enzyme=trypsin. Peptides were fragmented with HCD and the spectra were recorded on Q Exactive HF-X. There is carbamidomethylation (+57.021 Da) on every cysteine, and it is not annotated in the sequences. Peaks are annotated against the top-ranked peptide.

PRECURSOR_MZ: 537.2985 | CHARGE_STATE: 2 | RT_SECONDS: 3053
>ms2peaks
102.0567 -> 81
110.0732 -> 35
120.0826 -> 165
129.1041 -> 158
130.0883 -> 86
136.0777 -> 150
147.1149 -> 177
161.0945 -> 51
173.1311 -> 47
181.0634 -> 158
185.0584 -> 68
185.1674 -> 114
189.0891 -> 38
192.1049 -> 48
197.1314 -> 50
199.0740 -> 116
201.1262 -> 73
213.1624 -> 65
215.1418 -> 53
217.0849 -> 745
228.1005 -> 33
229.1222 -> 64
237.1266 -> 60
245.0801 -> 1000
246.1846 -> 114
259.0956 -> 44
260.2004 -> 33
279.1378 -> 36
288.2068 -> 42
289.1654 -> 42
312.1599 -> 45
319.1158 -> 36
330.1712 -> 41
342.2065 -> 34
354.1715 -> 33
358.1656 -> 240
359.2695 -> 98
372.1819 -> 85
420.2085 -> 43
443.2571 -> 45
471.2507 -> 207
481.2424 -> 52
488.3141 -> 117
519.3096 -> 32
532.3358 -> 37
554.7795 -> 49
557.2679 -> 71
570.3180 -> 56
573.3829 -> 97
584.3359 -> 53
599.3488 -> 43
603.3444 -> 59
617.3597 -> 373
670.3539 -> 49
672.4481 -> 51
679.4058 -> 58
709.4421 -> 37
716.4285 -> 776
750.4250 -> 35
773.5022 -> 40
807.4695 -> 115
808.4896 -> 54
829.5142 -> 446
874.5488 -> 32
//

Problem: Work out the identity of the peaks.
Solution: 147.1149 is y1 +K, 246.1846 is y2 +V, 359.2695 is y3 +L, 488.3141 is y4 +E, 617.3597 is y5 +E, 716.4285 is y6 +V, 829.5142 is y7 +I, 245.0801 is b2 +DE, 358.1656 is b3 +I, 129.1041 is y1-H2O, 130.0883 is y1-NH3, 599.3488 is y5-H2O, 217.0849 is a2, 330.1712 is a3, 185.1674 is internal IV-CO, 201.1262 is internal VE-CO, 213.1624 is internal IV, 229.1222 is internal VE, 259.0956 is internal EE, 342.2065 is internal EIV, 354.1715 is internal EEL-H2O, 372.1819 is internal EEL, 471.2507 is internal EIVE, 102.0567 is imm(E)

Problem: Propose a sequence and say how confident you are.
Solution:
#1 DEIVEELVK (prob. 99%)
Probable second peptide in the scan: DDNSAFGAYLHMGGR, 3+, precursor 537.58. Ions: 289.1654 is y3, 420.2085 is y4, 557.2679 is y5, 670.3539 is y6